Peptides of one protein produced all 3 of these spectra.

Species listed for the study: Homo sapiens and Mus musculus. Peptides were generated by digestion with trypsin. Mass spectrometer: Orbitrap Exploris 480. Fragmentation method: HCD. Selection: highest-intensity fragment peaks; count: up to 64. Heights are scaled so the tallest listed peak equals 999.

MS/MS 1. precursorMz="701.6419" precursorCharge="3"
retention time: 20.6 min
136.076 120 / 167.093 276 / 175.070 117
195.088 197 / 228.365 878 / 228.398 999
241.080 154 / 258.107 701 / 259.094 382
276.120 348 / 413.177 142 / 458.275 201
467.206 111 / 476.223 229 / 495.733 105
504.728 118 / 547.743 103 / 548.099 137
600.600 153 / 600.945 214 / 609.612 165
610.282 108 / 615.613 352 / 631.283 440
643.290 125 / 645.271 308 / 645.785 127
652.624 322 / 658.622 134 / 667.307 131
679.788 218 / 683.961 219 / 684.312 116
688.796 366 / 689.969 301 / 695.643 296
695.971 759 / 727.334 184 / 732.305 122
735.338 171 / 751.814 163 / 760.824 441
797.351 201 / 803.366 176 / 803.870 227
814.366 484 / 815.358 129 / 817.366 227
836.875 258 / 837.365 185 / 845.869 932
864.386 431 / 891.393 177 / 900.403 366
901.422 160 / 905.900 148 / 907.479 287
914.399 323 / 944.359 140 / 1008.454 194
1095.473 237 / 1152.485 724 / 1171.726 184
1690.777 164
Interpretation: SSSRGPYESGSGHSSGLGHQE
Conf.: secure, 98%
Peak annotations:
136.076,imm(Y)
167.093,int. GH-CO
175.070,b2
195.088,int. GH
258.107,y2-H2O
259.094,y2-NH3
276.120,y2
413.177,y3
467.206,b9-H2O^2
476.223,y9^2
495.733,y10-H2O^2
504.728,b10^2
645.271,b13^2
679.788,b14-H2O^2
688.796,b14^2
695.643,precursor-H2O^3
695.971,precursor-NH3^3
727.334,y7
732.305,b15^2
735.338,b7
751.814,b16-H2O^2
760.824,b16^2
797.351,y8-NH3
814.366,y8
817.366,b17^2
836.875,b18-H2O^2
837.365,b18-NH3^2
845.869,b18^2
864.386,b8
905.900,b19-NH3^2
914.399,b19^2
1008.454,b10
1095.473,b11
1152.485,b12

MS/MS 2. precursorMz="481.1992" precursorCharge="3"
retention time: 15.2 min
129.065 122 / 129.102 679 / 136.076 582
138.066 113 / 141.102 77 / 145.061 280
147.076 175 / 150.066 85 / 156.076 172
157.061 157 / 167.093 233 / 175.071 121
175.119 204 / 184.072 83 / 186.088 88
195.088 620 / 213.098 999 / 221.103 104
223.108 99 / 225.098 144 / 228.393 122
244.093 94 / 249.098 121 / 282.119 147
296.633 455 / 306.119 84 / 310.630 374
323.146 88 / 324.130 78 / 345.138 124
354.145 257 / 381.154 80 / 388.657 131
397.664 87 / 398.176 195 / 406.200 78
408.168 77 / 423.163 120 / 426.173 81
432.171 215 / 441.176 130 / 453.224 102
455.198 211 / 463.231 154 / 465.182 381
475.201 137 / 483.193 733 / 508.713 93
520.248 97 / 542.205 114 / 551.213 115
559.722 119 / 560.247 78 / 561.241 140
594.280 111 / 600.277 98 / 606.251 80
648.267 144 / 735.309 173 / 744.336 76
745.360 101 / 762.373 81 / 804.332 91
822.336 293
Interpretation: HGSGSGHSSSYGQHG
Conf.: secure, 99%
Peak annotations:
136.076,imm(Y)
145.061,int. GS
147.076,int. SS-CO
157.061,int. SS-H2O
167.093,a2
175.071,int. SS
186.088,int. GQ
195.088,b2
213.098,y2
225.098,int. HS
282.119,b3
310.630,b7^2
323.146,y3-H2O
324.130,y3-NH3
345.138,b8-H2O^2
354.145,b8^2
381.154,y4-NH3
388.657,b9-H2O^2
397.664,b9^2
398.176,y4
408.168,b5-H2O
426.173,b5
432.171,b10-H2O^2
441.176,b10^2
455.198,a6
465.182,b6-H2O
475.201,precursor-H2O^3
483.193,b6
508.713,y10^2
551.213,b12^2
561.241,y5
606.251,b13-H2O^2
648.267,y6
735.309,y7
804.332,y8-H2O
822.336,y8

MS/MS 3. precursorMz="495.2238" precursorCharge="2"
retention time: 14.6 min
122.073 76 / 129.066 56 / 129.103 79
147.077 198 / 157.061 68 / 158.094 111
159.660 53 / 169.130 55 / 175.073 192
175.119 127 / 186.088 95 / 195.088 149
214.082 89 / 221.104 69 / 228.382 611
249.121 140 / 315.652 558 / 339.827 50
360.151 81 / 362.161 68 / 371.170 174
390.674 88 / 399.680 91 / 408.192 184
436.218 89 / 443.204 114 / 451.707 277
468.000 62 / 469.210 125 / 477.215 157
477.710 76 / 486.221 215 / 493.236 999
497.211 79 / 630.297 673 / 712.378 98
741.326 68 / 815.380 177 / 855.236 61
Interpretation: SSGQHGSSSR
Conf.: secure, 99%
Peak annotations:
147.077,a2
157.061,b2-H2O
158.094,y1-NH3
175.073,b2
175.119,y1
186.088,int. GQ
195.088,int. HG
214.082,b3-H2O
315.652,y6^2
360.151,b4
371.170,y7-NH3^2
399.680,y8-NH3^2
408.192,y8^2
436.218,y4
451.707,y9^2
486.221,precursor-H2O^2
493.236,y5
497.211,b5
630.297,y6
741.326,y7-NH3
815.380,y8

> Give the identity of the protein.
Hornerin (HRNR, Q86YZ3, Homo sapiens).